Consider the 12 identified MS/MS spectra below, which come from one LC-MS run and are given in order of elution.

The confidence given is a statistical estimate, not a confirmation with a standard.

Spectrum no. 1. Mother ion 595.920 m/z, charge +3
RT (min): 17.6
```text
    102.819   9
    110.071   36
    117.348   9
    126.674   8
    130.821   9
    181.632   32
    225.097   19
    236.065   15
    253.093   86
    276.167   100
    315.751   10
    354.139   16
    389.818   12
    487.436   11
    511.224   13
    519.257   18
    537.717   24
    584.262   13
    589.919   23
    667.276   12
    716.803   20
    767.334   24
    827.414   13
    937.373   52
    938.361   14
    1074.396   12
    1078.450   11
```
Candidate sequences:
#1 DHTVSATHGDMDQN(deam)TR, 0.98
Measured neutral mass: 1784.738 Da; Residues the ladder does not order: D1-H2, S5-T7, G9-D10, M11-D12, Q13-N14, T15-R16
Peak annotations: immonium H (110.071); a2 (225.097); b2 (253.093); y2 (276.167); b3 (354.139); b10++ (511.224); y4 (519.257); y9++ (537.717); prec-H2O+++ (589.919); y12++ (667.276); y13++ (716.803); y14++ (767.334); y8 (937.373)

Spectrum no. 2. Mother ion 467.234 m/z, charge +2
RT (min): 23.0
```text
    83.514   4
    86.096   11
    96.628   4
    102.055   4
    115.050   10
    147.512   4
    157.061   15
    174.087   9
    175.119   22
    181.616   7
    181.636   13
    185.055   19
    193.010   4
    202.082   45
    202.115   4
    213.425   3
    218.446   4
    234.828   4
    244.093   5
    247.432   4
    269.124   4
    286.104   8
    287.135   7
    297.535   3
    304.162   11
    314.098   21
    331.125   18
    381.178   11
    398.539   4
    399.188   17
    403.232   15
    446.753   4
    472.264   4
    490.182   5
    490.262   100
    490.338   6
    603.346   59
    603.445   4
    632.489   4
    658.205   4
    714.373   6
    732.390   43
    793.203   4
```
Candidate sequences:
#1 SNELSVER, 0.99
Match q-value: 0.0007; Measured neutral mass: 932.453 Da; Peptide ends: one end was not made by the enzyme; Residues the ladder does not order: S1-N2
Peak annotations: immonium L/I (86.096); immonium E (102.055); a2 (174.087); y1 (175.119); b2-NH3 (185.055); b2 (202.082); int(NE) (244.093); y2-NH3 (287.135); y2 (304.162); b3-NH3 (314.098); b3 (331.125); y3 (403.232); y4 (490.262); y5 (603.346); y6-H2O (714.373); y6 (732.390)

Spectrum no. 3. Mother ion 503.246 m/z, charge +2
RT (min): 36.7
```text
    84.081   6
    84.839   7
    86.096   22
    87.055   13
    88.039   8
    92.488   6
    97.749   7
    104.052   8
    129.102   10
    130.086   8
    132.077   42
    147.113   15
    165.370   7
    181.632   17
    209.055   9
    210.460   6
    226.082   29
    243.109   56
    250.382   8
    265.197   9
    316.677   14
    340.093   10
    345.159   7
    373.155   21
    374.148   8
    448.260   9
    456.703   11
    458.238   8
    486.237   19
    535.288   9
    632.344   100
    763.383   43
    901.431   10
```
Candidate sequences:
#1 NQMPSGMIK, 0.99
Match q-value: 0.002; Measured neutral mass: 1004.477 Da; Peptide ends: one end was not made by the enzyme; Residues the ladder does not order: N1-Q2, G6-I8
Peak annotations: immonium K-NH3 (84.081); immonium L/I (86.096); a1 (87.055); immonium M (104.052); y1-H2O (129.102); y1-NH3 (130.086); y1 (147.113); b2-NH3 (226.082); b2 (243.109); y6++ (316.677); int(MPSG) (373.155); b3 (374.148); y4 (448.260); int(PSGMI) (486.237); y5 (535.288); y6 (632.344); y7 (763.383)

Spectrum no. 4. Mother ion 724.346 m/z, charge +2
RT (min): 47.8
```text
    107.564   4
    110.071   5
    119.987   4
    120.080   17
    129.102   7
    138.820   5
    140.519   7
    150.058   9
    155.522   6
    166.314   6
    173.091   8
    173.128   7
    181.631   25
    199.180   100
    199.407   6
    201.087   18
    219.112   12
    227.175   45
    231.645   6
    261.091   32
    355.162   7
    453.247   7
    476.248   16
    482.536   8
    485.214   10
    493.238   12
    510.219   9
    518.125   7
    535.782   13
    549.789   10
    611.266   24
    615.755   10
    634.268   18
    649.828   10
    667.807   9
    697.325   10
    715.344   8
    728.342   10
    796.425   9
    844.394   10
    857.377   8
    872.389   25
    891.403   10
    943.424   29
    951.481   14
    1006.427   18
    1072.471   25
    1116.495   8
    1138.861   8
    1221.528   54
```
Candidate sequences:
#1 ILSQDKEHFAEM, 0.99
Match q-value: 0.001; Measured neutral mass: 1446.677 Da; Peptide ends: one end was not made by the enzyme; Residues the ladder does not order: S3-Q4, K6-E7, A10-E11
Peak annotations: immonium H (110.071); immonium F (120.080); y1 (150.058); int(AE-CO) (173.091); a2 (199.180); int(AE) (201.087); int(FA) (219.112); b2 (227.175); y2-H2O (261.091); b8++ (476.248); int(EHFA) (485.214); b9++ (549.789); y10++ (611.266); y5 (634.268); b11++ (649.828); y11++ (667.807); prec-H2O++ (715.344); b7-H2O (796.425); y7 (891.403); b8 (951.481); y8 (1006.427); y9-H2O (1116.495); y10 (1221.528)

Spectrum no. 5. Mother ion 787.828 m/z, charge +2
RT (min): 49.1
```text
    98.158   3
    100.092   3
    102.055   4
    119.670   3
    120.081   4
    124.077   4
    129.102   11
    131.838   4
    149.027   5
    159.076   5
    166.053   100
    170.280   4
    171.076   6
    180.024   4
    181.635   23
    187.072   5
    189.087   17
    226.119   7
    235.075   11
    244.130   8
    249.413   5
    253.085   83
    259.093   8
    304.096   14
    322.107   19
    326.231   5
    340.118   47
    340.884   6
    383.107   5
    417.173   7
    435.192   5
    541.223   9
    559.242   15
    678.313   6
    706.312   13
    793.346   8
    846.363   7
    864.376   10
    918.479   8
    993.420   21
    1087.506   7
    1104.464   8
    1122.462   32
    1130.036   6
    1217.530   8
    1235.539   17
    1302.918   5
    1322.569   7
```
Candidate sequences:
#1 GEDKEFSAEEISSM(ox), 0.99
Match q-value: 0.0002; Measured neutral mass: 1573.641 Da; Peptide ends: one end was not made by the enzyme; Residues the ladder does not order: G1-E2, D3-E5
Peak annotations: immonium E (102.055); immonium F (120.081); a2 (159.076); y1 (166.053); b2 (187.072); y2-CH4SO (189.087); y2-H2O (235.075); int(DK) (244.130); y2 (253.085); int(EE) (259.093); y3-H2O (322.107); y3 (340.118); y4-H2O (435.192); b5-H2O (541.223); b5 (559.242); a6 (678.313); b6 (706.312); b7 (793.346); b8-H2O (846.363); b8 (864.376); b9 (993.420); b10-H2O (1104.464); b10 (1122.462); b11-H2O (1217.530); b11 (1235.539); b12 (1322.569)

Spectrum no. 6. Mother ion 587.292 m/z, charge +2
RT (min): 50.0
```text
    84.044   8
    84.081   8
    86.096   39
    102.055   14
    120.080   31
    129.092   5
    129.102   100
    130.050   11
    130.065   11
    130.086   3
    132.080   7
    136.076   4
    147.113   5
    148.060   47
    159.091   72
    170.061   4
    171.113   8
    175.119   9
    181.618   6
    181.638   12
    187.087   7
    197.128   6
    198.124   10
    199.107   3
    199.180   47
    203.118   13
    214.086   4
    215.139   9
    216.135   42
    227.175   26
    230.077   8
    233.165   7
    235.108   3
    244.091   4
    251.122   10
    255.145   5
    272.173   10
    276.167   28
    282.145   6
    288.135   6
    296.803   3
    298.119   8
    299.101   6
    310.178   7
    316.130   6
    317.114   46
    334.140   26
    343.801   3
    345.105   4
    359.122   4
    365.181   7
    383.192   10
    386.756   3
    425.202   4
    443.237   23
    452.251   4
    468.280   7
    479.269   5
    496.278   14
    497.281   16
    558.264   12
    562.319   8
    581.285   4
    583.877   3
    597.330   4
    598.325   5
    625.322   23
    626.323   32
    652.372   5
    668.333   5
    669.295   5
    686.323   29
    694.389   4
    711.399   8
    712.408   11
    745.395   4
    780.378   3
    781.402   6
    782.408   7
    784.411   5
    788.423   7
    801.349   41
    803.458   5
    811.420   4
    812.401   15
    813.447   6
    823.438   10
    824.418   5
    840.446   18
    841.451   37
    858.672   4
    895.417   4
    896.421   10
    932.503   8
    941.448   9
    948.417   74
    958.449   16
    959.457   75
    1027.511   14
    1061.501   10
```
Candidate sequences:
#1 SKPPSTIEWE, 0.99
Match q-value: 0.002; Measured neutral mass: 1172.569 Da; Peptide ends: one end was not made by the enzyme; Residues the ladder does not order: S1-K2, P3-S5
Peak annotations: immonium E-H2O (84.044); immonium K-NH3 (84.081); immonium L/I (86.096); immonium E (102.055); y1-H2O (130.050); y1 (148.060); immonium W (159.091); b2-H2O (198.124); b2-NH3 (199.107); b2 (216.135); int(PPS) (282.145); y2-H2O (316.130); y2 (334.140); int(PPST) (383.192); b5-H2O (479.269); int(PPSTI) (496.278); b5 (497.281); y4-H2O (558.264); b6-NH3 (581.285); b6 (598.325); int(PPSTIE) (625.322); b7-NH3 (694.389); b7 (711.399); b8 (840.446); y8 (958.449)

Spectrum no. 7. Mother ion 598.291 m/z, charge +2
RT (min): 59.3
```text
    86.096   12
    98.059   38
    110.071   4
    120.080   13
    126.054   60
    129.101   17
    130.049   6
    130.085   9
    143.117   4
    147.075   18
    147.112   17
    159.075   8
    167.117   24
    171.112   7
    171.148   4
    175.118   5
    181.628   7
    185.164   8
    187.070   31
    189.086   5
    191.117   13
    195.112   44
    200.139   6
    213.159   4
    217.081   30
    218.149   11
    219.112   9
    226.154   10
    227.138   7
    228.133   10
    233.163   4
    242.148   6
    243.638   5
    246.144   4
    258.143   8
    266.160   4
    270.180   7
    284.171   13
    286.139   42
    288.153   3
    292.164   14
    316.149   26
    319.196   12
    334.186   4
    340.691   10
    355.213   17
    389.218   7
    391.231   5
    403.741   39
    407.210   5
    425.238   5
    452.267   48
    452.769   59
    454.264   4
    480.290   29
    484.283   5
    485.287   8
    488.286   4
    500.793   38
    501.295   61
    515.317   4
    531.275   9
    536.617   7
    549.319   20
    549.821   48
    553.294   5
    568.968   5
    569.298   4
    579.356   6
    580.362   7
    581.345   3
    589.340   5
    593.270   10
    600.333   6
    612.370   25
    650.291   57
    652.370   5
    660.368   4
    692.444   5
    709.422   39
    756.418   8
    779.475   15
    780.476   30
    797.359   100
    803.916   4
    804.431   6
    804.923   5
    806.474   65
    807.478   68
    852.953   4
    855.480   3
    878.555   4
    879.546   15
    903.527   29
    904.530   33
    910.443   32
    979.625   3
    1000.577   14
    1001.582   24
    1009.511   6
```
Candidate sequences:
#1 GEVIFGGETMR, 0.99
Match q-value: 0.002; Measured neutral mass: 1194.567 Da; Peptide ends: one end was not made by the enzyme; Residues the ladder does not order: G1-E2, G7-E8, T9-M10
Peak annotations: immonium L/I (86.096); immonium F (120.080); a2 (159.075); y1 (175.118); b2 (187.070); a3 (258.143); b3 (286.139); y3 (407.210); y5 (593.270); y6 (650.291); y7 (797.359); y8 (910.443); y9 (1009.511)

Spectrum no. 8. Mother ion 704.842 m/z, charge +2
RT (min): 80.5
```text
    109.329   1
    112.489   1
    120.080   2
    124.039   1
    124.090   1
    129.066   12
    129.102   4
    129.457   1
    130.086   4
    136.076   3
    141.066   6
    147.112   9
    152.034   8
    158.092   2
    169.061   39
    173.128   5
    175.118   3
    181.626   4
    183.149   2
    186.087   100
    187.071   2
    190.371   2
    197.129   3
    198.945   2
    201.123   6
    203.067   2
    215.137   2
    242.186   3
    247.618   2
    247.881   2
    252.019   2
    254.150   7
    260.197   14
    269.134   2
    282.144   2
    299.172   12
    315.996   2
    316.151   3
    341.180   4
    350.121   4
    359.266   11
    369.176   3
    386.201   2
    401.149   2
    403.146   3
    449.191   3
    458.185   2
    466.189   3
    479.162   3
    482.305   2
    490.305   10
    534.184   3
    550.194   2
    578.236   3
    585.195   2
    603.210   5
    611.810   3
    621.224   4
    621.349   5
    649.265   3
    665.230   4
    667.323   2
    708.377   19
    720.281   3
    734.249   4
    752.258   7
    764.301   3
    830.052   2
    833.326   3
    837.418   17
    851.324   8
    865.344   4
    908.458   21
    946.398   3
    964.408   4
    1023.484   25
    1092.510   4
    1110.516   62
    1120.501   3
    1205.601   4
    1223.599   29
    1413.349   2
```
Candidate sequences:
#1 GQLSDAESMMVLK, 0.99
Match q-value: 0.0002; Measured neutral mass: 1407.669 Da; Peptide ends: one end was not made by the enzyme; Residues the ladder does not order: G1-Q2
Peak annotations: y1-H2O (129.102); y1-NH3 (130.086); y1 (147.112); a2 (158.092); b2-NH3 (169.061); int(LS-CO) (173.128); b2 (186.087); int(DA) (187.071); int(LS) (201.123); int(SD) (203.067); y2-H2O (242.186); y2 (260.197); b3-NH3 (282.144); b3 (299.172); int(LSD) (316.151); int(SMM) (350.121); y3 (359.266); b4-NH3 (369.176); b4 (386.201); int(SDAE) (403.146); int(SMMV) (449.191); int(ESMM) (479.162); y4 (490.305); y5 (621.349); y12-H2O++ (667.323); y6 (708.377); y7 (837.418); y8 (908.458); y9 (1023.484); y10-H2O (1092.510); y10 (1110.516); y11 (1223.599)

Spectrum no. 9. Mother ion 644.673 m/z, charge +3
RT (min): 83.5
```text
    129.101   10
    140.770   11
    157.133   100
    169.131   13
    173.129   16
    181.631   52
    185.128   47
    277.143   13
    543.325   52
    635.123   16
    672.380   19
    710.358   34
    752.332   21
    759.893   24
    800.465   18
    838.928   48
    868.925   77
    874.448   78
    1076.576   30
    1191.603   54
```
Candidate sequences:
#1 ALAGTVDIDFEKEPIGTR, 0.99
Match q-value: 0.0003; Measured neutral mass: 1930.997 Da; Peptide ends: one end was not made by the enzyme; Residues the ladder does not order: A1-L2, G4-T5, D7-I8, F10-E11, K12-E13, P14-R18
Peak annotations: a2 (157.133); b2 (185.128); y5 (543.325); y12++ (710.358); y13++ (759.893); y7 (800.465); y15++ (838.928); y16++ (874.448); y9 (1076.576); y10 (1191.603)

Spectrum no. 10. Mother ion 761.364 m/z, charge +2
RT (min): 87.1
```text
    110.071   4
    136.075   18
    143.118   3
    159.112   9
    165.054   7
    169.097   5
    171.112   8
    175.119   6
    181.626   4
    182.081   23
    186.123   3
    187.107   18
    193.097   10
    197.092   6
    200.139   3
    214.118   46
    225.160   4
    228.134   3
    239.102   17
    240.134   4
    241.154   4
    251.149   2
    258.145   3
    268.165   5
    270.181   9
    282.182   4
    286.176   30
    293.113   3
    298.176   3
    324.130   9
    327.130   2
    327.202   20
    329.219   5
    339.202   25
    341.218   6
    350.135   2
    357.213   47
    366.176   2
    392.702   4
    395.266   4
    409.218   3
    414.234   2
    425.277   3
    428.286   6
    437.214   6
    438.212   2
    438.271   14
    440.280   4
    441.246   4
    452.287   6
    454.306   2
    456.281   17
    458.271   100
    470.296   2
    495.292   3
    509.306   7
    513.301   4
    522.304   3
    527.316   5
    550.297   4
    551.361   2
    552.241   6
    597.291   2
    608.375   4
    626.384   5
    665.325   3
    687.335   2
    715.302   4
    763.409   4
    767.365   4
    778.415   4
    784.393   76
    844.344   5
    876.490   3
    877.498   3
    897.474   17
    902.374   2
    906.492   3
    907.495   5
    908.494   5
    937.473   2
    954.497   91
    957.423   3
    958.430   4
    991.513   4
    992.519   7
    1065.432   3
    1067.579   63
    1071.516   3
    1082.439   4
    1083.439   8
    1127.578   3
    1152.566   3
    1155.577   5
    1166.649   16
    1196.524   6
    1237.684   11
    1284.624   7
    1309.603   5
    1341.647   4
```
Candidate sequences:
#1 VNLIGEHIDYEGY, 0.99
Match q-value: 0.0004; Measured neutral mass: 1520.713 Da; Peptide ends: one end was not made by the enzyme; Residues the ladder does not order: V1-N2, G5-H7, Y10-E11
Peak annotations: immonium H (110.071); immonium Y (136.075); y1 (182.081); a2 (186.123); b2-NH3 (197.092); b2 (214.118); y2 (239.102); b3 (327.202); y3-H2O (350.135); b7 (763.409); b8 (876.490); b8 13C (877.498); b9 (991.513); y9 (1082.439)

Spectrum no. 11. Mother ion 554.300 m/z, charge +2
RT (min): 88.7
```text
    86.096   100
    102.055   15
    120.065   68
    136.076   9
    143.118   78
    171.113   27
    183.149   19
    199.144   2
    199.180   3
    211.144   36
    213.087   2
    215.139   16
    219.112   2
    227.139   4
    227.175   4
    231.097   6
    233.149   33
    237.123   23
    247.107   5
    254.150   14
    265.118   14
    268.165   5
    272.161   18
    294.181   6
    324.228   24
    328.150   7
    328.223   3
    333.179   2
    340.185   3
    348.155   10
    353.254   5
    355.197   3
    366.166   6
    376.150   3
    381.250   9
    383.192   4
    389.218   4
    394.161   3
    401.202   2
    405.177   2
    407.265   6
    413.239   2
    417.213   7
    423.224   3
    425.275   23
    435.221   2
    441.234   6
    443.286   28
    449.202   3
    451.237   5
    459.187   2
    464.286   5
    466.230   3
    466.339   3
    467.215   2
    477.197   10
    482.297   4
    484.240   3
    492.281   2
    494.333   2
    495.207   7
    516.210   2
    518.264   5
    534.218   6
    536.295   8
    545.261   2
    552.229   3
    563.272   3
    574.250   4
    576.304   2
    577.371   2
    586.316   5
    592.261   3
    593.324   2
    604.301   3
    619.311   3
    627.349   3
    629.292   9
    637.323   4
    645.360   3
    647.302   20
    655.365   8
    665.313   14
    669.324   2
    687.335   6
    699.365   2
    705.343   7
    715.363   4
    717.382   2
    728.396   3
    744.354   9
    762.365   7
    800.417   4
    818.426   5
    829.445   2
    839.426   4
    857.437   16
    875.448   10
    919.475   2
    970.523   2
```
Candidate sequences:
#1 GITYTEPLLT, 0.99
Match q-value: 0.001; Measured neutral mass: 1106.585 Da; Peptide ends: one end was not made by the enzyme; Residues the ladder does not order: G1-I2, T5-E6
Peak annotations: immonium L/I (86.096); y1-H2O (102.055); y1 (120.065); immonium Y (136.076); a2 (143.118); b2 (171.113); int(PL-CO) (183.149); int(LL-CO) (199.180); int(PL) (211.144); int(TE-H2O) (213.087); y2-H2O (215.139); int(LL) (227.175); int(TE) (231.097); y2 (233.149); int(TY-CO) (237.123); int(TY-H2O) (247.107); b3-H2O (254.150); int(TY) (265.118); b3 (272.161); int(PLL) (324.228); int(TEP) (328.150); y3-H2O (328.223); int(EPL) (340.185); int(TYT-H2O) (348.155); int(TYT) (366.166); int(YTE-H2O) (376.150); int(YTE) (394.161); b4-H2O (417.213); y4-H2O (425.275); b4 (435.221); int(TEPL) (441.234); y4 (443.286); int(TYTE) (495.207); b5-H2O (518.264); b6-H2O (647.302); y6-H2O (655.365); b6 (665.313); b7-H2O (744.354); b7 (762.365); y7-H2O (818.426); b8-H2O (857.437); b8 (875.448); y8-H2O (919.475); b9-H2O (970.523)

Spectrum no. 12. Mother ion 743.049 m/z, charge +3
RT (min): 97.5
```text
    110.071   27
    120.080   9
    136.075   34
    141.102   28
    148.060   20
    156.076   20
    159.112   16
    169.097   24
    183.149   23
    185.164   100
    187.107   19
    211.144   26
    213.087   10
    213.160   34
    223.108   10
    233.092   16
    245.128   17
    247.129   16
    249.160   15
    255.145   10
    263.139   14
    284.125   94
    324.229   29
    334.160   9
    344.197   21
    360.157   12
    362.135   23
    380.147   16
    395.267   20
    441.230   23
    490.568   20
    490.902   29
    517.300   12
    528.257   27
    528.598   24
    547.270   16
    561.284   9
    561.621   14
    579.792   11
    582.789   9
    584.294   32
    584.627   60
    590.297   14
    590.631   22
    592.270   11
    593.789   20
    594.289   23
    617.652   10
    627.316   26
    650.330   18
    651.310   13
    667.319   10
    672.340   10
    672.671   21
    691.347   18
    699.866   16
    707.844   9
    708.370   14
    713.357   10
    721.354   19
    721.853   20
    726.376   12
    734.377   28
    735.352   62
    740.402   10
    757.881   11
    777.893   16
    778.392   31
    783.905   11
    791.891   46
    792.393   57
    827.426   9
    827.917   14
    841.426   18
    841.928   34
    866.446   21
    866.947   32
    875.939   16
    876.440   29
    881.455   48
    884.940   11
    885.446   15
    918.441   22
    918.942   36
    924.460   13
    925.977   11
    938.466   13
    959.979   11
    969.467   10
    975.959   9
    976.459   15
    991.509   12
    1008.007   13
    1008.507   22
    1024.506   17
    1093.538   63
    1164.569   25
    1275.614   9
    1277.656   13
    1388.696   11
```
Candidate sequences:
#1 VLPADPFVINHPDEHLVSVE, 0.98
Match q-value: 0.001; Measured neutral mass: 2226.125 Da; Peptide ends: one end was not made by the enzyme; Residues the ladder does not order: V1-L2, P3-D5, P6-F7, N10-H11, P12-D13, E14-H15, L16-V17
Peak annotations: immonium H (110.071); immonium F (120.080); y1 (148.060); a2 (185.164); b2 (213.160); y2 (247.129); y3 (334.160); y18+++ (672.340); y18+++ 13C (672.671); b13-NH3++ (699.866); b13++ (708.370); b7 (740.402); b15++ (841.426); b15++ 13C (841.928); y15++ (866.446); y15++ 13C (866.947); y18++ (1008.007); y18++ 13C (1008.507); y9 (1024.506); y11 (1275.614); y12 (1388.696)

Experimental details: This one is from Arabidopsis thaliana. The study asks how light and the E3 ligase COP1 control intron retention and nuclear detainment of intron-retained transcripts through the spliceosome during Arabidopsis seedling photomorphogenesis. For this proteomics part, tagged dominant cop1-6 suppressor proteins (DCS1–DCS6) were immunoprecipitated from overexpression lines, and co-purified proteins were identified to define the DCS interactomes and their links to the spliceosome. Sample details: genotype: DCS2 overexpression (YFP tag); treatment: immunoprecipitation bait DCS2 (YFP tag). The proteins underwent trypsin digestion. The peptide ions were fragmented by HCD; the mass spectrometer was Orbitrap Fusion.